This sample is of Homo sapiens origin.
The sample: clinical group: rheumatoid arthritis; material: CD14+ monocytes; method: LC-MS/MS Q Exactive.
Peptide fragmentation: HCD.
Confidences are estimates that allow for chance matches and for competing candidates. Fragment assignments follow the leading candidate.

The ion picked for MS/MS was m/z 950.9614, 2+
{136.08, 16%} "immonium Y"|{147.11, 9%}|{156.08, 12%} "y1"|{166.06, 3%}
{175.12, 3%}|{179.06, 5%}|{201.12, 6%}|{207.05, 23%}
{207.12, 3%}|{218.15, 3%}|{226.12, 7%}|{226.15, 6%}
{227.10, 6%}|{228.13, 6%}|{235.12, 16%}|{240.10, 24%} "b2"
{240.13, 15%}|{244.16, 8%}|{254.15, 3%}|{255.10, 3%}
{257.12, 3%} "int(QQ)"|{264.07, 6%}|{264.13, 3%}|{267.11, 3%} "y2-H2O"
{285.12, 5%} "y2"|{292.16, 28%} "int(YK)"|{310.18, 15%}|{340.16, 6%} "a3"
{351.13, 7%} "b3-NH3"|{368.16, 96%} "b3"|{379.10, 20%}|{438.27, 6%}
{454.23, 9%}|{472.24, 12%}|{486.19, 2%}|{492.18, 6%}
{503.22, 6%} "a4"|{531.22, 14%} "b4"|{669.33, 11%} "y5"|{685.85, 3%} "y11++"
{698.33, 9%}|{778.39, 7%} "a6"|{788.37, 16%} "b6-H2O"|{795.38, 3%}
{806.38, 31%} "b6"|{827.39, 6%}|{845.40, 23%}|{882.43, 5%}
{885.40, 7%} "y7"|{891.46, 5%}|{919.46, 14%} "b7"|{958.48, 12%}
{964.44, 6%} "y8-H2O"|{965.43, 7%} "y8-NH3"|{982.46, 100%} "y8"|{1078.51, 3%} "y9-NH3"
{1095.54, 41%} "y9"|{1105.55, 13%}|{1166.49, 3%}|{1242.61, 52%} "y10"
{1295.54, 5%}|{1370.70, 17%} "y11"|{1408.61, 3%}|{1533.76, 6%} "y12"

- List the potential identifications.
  {"[Gln->pyro-Glu]-QQQYKFLPSELRDEH": "very strong, 99%"}